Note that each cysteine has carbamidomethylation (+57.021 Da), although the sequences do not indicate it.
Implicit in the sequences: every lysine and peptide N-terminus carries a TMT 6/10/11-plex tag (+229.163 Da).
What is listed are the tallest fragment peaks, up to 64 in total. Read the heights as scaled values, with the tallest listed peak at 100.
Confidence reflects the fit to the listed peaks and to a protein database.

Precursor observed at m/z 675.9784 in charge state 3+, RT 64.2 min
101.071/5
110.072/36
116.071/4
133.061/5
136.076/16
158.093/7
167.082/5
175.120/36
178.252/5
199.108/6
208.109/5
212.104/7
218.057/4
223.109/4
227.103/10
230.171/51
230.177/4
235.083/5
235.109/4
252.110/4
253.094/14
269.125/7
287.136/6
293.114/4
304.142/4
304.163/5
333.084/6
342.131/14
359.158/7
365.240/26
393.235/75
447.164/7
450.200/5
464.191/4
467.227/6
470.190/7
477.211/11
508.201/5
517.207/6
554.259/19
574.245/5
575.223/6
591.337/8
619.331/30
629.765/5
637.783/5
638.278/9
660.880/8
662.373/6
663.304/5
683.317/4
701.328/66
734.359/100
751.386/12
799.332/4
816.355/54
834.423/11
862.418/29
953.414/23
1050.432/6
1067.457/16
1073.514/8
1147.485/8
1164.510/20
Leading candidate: YPEDQPNHDFSYER
Probability correct: 0.99
Other contenders: none
Calculated mass: 2024.9067 Da | Precursor mass error: +3.3 ppm | Intensity explained: 87% | Bonds covered: 12 of 13 | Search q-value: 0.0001 | Source protein: Propeptide PepSY amd peptidase M4 (Dhaf_1316, B8G254) | Residues: 451-464 | Observed mass: 2024.913 Da | Order not shown by the fragments: P2-E3
Interpreted peaks:
mz,ion
101.07,Imm-Q
110.07,Imm-H
136.08,Imm-Y
158.09,y(1)-NH3
175.12,y(1)
199.11,int. PE-CO
212.10,int. PN
227.10,int. PE
230.17,intact tag
235.11,int. FS
252.11,int. NH
253.09,int. HD
287.14,y(2)-NH3
293.11,int. YE
304.16,y(2)
342.13,int. PED
365.24,a(1)
393.24,b(1)
450.20,y(3)-NH3
464.19,int. PNHD
467.23,y(3)
470.19,int. PEDQ
477.21,y(7)++
554.26,y(4)
574.25,y(9)-NH3++
591.34,a(3)
619.33,b(3)
637.78,y(10)-H2O++
638.28,y(10)-NH3++
663.30,b(9)++
683.32,y(5)-H2O
701.33,y(5)
734.36,b(4)
799.33,y(6)-NH3
816.36,y(6)
834.42,a(5)
862.42,b(5)
953.41,y(7)
1050.43,y(8)-NH3
1067.46,y(8)
1073.51,b(7)
1147.49,y(9)-NH3
1164.51,y(9)

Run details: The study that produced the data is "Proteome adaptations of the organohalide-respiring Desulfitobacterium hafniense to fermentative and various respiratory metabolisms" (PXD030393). organism=Desulfitobacterium hafniense DCB-2. Sample conditions: strain: DCB-2; material: cells; extract: OFF-Gel peptide fraction; fraction: 01. Proteins were digested with trypsin. Data were collected with HCD fragmentation on Orbitrap Fusion Lumos.